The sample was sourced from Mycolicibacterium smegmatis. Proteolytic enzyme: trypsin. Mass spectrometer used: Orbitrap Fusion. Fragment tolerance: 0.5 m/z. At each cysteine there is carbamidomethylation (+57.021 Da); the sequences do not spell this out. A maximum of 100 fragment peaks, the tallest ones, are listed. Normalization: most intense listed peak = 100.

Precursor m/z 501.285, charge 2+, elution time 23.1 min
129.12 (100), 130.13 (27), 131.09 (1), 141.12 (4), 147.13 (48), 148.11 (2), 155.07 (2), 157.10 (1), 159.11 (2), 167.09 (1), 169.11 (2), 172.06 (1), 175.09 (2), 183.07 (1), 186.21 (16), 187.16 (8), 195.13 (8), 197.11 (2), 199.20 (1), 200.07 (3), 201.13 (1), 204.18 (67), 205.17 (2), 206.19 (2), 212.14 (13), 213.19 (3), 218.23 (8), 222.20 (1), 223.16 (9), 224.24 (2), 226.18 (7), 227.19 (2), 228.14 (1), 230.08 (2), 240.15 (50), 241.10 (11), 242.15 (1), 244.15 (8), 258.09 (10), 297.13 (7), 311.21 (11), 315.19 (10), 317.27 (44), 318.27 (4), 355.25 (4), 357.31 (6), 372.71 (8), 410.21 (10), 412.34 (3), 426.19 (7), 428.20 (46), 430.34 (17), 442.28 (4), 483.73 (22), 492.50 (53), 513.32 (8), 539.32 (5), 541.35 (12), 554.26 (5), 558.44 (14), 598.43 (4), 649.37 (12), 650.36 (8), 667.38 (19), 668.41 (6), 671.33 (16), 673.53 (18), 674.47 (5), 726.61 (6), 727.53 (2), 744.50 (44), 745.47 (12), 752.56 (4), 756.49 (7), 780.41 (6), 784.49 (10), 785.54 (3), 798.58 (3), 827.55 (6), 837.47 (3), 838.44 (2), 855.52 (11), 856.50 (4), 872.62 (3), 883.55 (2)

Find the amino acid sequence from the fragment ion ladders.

The precursor is at m/z 501.285, its charge is 2+, and its neutral mass is 1000.555 Da.

y ladder, read from the C-terminal end, beginning with water plus a proton (19.018):
y1 147.13: +128.11 = K/Q
y2 204.18: +57.05 = G
y3 317.27: +113.09 = L/I
y4 430.34: +113.07 = L/I
y5 558.44: +128.10 = K/Q
y6 673.53: +115.09 = D
y7 744.50: +70.97 = A
y8 872.62: +128.12 = K/Q
Mass difference, last y ion to MH+: 128.94 = E

b ions, from the N-terminus, starting at a proton (1.007):
b2 258.09: +257.08 = a mass that would fit A + W, or C(+57.02) + P, or E + K/Q, or R + T
b(n) 798.58: +540.49 = a stretch that the mass alone does not identify
b(n) 855.52: +56.94 = G
MH+ minus water minus the last b ion: 128.03 = K/Q

Peptide: EQADKILGK | calculated mass: 1000.555 Da. Telling L from I or K from Q takes more than these masses.

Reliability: 99%
Assignments: 129.12 is y1-H2O, 147.13 is y1, 186.21 is y2-H2O, 204.18 is y2, 240.15 is b2-H2O, 258.09 is b2, 311.21 is b3-H2O, 317.27 is y3, 372.71 is y7++, 412.34 is y4-H2O, 426.19 is b4-H2O, 430.34 is y4, 492.50 is parent-H2O++, 554.26 is b5-H2O, 558.44 is y5, 667.38 is b6-H2O, 673.53 is y6, 674.47 is y6 isotope, 744.50 is y7, 745.47 is y7 isotope, 780.41 is b7-H2O, 798.58 is b7, 837.47 is b8-H2O, 855.52 is b8, 856.50 is b8 isotope, 872.62 is y8